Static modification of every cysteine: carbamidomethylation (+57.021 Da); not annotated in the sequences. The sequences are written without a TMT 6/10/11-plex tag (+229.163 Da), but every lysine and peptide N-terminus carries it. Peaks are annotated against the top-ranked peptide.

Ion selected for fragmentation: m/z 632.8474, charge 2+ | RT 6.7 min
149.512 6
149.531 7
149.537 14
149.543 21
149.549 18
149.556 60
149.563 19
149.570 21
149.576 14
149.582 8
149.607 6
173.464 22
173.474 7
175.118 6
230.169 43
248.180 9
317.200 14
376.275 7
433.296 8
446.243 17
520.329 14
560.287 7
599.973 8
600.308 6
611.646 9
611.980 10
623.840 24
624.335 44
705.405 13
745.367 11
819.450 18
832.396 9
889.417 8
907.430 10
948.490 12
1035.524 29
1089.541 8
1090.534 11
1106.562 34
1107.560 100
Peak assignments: y1 (376.275), y2 (433.296), y3 (520.329), y5 (705.405), y6 (819.450), y7 (948.490), b1 (317.200), b2 (446.243), b3 (560.287), b5 (745.367), b6 (832.396), b7 (889.417), precursor-H2O^2 (623.840), precursor-NH3^2 (624.335), tag ion (230.169)
Plausible peptides:
#1 SENGQSGK	0.99
Modifications: only the fixed ones; Elemental formula: C46[13C]8H91N13[15N]2O19; Monoisotopic mass: 1263.6825 Da; Error: -1.8 ppm; Protein's organism: Chaetomium thermophilum

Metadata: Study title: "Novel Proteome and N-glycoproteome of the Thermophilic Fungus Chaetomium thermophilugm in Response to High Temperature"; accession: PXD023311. Sampled organism(s): Thermochaetoides thermophila. Sample conditions: strain: CGMCC 3.17990; material: mycelium; medium: CCM medium; time: 3 days growth; temperature: 30, 50 and 55 °C mixed in one TMT set; fraction: 8. The protein sample was treated with trypsin for digestion. Peptides were fragmented with HCD and the spectra were recorded on Q Exactive Plus.